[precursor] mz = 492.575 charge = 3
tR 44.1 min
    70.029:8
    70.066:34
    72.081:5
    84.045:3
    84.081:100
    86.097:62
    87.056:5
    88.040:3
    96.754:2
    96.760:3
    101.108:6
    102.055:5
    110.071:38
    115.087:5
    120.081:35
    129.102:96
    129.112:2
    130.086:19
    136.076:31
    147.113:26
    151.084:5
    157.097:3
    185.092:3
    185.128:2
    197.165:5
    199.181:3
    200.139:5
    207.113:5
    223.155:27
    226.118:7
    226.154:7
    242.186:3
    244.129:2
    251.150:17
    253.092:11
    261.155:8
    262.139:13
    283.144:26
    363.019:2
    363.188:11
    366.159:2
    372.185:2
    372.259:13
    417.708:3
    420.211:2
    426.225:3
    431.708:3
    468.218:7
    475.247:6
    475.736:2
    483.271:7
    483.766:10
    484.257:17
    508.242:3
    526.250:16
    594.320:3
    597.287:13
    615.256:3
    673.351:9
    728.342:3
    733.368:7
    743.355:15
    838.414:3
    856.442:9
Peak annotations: [(70.066, "P immonium"), (84.081, "K-NH3 immonium"), (86.097, "L/I immonium"), (87.056, "N immonium"), (88.040, "D immonium"), (101.108, "K immonium"), (110.071, "H immonium"), (129.102, "y1-H2O"), (130.086, "y1-NH3"), (136.076, "Y immonium"), (147.113, "y1"), (244.129, "y2-H2O"), (262.139, "y2"), (283.144, "b5++"), (363.188, "y3"), (431.708, "b8-NH3++"), (468.218, "b4"), (475.736, "b9++"), (508.242, "y4-H2O"), (526.250, "y4"), (597.287, "y5")]
Top candidate: SKHDPSNLAYTDK
Estimated confidence: firm, 99%
Mods: none
Monoisotopic mass: 1474.7052 Da
Explained intensity: 63%
Bond coverage: 7 of 12
Stretches of unproven order: S1-D4, S6-L8

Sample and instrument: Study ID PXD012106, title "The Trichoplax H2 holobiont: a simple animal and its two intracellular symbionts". Species of origin: Trichoplax sp. H2. Recorded for this sample: material: whole animals. The peptides come from proteins digested with trypsin. Run on Q Exactive, fragmented with HCD.